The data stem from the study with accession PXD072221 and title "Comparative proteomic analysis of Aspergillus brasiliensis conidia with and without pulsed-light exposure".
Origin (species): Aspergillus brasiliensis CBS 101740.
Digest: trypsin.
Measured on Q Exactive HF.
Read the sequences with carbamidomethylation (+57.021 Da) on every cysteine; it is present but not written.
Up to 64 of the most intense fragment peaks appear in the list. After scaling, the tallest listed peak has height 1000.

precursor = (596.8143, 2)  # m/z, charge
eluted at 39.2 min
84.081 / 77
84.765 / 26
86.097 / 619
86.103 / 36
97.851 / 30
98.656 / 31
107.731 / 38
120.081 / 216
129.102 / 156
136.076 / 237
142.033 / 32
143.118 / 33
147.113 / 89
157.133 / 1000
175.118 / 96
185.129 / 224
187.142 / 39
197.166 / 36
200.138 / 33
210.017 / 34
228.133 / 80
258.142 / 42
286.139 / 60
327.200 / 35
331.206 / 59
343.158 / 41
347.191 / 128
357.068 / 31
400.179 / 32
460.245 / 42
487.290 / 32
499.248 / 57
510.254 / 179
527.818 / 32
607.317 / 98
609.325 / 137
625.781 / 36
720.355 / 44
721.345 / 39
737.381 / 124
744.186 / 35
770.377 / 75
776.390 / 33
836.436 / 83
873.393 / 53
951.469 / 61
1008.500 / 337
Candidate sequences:
- ALGDVQVYAEK | 0.99
Mods: none
Mass error: +0.4 ppm
Cleavages seen: 8 of 10
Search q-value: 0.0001
Source protein: Elongation factor 2 (ASPBRDRAFT_400991, A0A1L9UWY7)
Residues: 185-195
Species: Aspergillus brasiliensis
Observed mass: 1191.614 Da
Peak identities: 147.113 y1 | 347.191 y3 | 510.254 y4 | 609.325 y5 | 737.381 y6 | 836.436 y7 | 951.469 y8 | 1008.500 y9 | 185.129 b2 | 129.102 y1-H2O | 258.142 y2-H2O | 720.355 y6-NH3 | 157.133 a2 | 200.138 int VQ-CO | 228.133 int VQ | 286.139 int LGD | 327.200 int VQV | 343.158 int DVQ | 400.179 int GDVQ | 84.081 Imm-K-NH3 | 86.097 Imm-L/I | 136.076 Imm-Y